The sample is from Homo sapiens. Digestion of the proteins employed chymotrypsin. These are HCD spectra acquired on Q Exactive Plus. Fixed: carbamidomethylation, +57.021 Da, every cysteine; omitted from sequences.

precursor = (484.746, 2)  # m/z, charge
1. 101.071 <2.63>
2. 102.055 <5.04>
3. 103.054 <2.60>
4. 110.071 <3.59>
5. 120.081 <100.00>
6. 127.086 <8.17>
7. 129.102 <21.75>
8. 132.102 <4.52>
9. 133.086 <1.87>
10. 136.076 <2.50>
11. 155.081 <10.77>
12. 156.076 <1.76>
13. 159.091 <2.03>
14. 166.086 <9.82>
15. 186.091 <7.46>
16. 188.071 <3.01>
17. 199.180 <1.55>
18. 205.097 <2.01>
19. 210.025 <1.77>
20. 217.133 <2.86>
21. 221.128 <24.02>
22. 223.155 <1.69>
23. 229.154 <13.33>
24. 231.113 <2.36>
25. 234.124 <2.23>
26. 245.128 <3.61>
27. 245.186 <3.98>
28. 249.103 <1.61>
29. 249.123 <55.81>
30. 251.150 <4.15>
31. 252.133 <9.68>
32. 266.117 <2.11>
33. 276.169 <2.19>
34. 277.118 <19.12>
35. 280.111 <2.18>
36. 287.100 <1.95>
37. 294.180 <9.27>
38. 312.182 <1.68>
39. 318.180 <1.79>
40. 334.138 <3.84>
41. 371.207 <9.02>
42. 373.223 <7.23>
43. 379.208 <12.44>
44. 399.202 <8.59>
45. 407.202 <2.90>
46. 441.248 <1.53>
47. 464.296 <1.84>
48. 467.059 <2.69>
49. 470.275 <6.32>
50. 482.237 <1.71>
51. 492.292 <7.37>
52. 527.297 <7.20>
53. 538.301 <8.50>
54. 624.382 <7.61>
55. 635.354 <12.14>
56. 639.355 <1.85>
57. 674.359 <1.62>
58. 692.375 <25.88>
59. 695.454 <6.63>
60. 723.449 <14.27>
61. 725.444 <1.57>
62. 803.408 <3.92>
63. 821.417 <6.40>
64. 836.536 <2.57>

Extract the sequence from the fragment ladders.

A precursor at m/z 484.746 with charge 2+ means a neutral mass of 967.477 Da.

Take water plus a proton (19.018) as the start and read the y series from the C-terminus:
y1 166.086: +147.068 = F
y2 294.180: +128.094 = K
y3 441.248: +147.068 = F
y4 538.301: +97.053 = P
y5 635.354: +97.053 = P
y6 692.375: +57.021 = G
y7 821.417: +129.042 = E
Last y -> MH+ (whole peptide): 147.07 = F

Reading the b ions from the N-terminus, with a proton (1.007) as the start:
b2 277.118: +276.111 = a mass that would fit E + F
b3 334.138: +57.020 = G
b? 803.408: +469.270 = residues not identified by this step
Between the last b ion and the whole peptide (MH+ - H2O): 147.07 = F

The peptide FEGPPFKF is the match, with a theoretical mass of 967.480 Da.

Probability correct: 99%
Ions assigned:
immonium E 102.055
immonium F 120.081
int(GP-CO) 127.086
int(GP) 155.081
y1 166.086
int(PF-CO) 217.133
int(PF) 245.128
a2 249.123
int(GPP) 252.133
y2-H2O 276.169
b2 277.118
y2 294.180
y5(2+) 318.180
b3 334.138
int(PFK) 373.223
int(GPPF) 399.202
y3 441.248
int(PPFK) 470.275
y4 538.301
y5 635.354
y6 692.375
b7 803.408
y7 821.417